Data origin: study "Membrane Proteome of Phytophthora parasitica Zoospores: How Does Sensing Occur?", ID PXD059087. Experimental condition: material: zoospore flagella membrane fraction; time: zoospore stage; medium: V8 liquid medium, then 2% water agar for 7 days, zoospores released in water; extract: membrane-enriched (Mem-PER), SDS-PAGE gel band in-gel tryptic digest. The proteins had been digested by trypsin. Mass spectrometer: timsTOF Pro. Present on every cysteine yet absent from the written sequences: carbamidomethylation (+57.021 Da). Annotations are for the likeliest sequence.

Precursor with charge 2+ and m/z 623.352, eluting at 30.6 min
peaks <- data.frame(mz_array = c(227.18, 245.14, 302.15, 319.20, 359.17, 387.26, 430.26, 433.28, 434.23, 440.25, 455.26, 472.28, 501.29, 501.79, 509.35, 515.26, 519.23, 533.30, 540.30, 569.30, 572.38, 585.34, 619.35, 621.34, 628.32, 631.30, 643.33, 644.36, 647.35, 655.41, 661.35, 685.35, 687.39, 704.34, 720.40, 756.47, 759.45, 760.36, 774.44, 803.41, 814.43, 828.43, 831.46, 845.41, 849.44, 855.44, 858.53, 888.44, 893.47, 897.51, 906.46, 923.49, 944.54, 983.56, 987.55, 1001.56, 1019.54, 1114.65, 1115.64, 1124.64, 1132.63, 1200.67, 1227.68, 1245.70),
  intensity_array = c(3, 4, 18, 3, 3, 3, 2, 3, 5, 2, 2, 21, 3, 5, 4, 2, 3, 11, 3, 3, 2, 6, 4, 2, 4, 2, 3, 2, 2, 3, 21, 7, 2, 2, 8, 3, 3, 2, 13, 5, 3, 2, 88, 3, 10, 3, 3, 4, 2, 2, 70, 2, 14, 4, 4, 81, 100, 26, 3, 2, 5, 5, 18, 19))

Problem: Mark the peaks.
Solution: {"y4": 434.23, "y5 +V": 533.30, "y6 +Q": 661.35, "y7 +L": 774.44, "y8 +G": 831.46, "y9 +L": 944.54, "y10 +G": 1001.56, "y10++": 501.29, "y11 +L": 1114.65, "b3 +MLG": 302.15, "b6 +LGL": 585.34, "y8-NH3": 814.43, "y10-H2O": 983.56, "precursor": 1245.70}

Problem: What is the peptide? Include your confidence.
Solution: MLGLGLQVDATK 99%

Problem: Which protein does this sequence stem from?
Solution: Enoyl-CoA delta isomerase 1, mitochondrial (L917_18702, W2K6M4), residues 219 to 230 (shared; other genes: 5).

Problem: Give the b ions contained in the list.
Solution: b3 and b6.

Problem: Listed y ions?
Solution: y4, y5, y6, y7, y8, y9, y10 and y11.

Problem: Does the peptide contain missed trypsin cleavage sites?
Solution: There are none.